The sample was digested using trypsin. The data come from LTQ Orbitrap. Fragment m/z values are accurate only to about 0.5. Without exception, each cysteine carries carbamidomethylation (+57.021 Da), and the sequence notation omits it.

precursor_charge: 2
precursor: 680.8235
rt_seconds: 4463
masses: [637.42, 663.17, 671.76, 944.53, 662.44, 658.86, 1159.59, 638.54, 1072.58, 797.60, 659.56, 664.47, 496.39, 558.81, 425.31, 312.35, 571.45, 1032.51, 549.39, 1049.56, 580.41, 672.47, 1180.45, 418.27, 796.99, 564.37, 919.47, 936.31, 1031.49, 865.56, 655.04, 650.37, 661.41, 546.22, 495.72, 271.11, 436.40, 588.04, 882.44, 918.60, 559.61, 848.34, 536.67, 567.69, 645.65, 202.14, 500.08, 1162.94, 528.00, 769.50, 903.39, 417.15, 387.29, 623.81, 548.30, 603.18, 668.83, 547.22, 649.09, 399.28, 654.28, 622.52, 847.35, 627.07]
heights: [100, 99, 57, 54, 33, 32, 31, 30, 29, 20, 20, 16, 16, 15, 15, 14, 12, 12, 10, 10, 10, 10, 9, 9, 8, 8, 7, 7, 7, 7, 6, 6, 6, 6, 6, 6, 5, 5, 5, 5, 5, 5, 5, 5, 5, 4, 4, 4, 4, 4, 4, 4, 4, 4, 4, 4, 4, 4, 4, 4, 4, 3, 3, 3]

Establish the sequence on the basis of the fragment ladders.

A neutral mass of 1359.632 Da follows from the precursor at m/z 680.8235 with charge 2+.

y-ion series, C-terminus onward, starting at 19.018 (water plus a proton):
y2 312.35: +293.33 = possibly H + R
y3 425.31: +112.96 = L/I
y4 496.39: +71.08 = A
y6 797.60: +301.21 = possibly D + W
y7 944.53: +146.93 = F
y8 1072.58: +128.05 = K/Q
y9 1159.59: +87.01 = S
From the final y ion to the whole peptide (MH+): 201.05 = possibly N + S

b ions in order from the N-terminus, measured from a proton (1.007):
b2 202.14: +201.13 = possibly N + S
b4 417.15: +215.01 = possibly K/Q + S, or N + T
b5 564.37: +147.22 = F
b 936.31: +371.94 = a mass that would fit W + W
b 1049.56: +113.25 = L/I
b 1180.45: +130.89 = M
From the final b ion to the whole peptide (MH+ minus water): 162.18 = a gap (residues unknown)

These singly charged ions give only part of the sequence: [201.13 Da]S(K/Q)F[301.21 Da]ALM[162.18 Da]. Any L could be I.

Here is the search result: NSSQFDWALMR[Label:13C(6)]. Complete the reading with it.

201.13 Da is NS, whose residues add up to 201.075.
301.21 Da is DW, whose residues add up to 301.106.
162.18 Da is R[Label:13C(6)], whose residues add up to 162.121.
The peptide's calculated mass is 1359.634 Da.

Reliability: near certain, 99%
Matched peaks: y2 (312.35), y3 (425.31), y4 (496.39), y6 (797.60), y7 (944.53), y8 (1072.58), y9 (1159.59), y9(2+) (580.41), y10(2+) (623.81), b2 (202.14), b4 (417.15), b5 (564.37), b8 (936.31), b9 (1049.56), b10 (1180.45), y9-H2O(2+) (571.45), b3-H2O (271.11), b5-H2O (546.22), b6-H2O (661.41), b7-H2O (847.35), b7-NH3 (848.34), b8-NH3 (919.47), b9-H2O (1031.49), b9-NH3 (1032.51), precursor-H2O(2+) (671.76)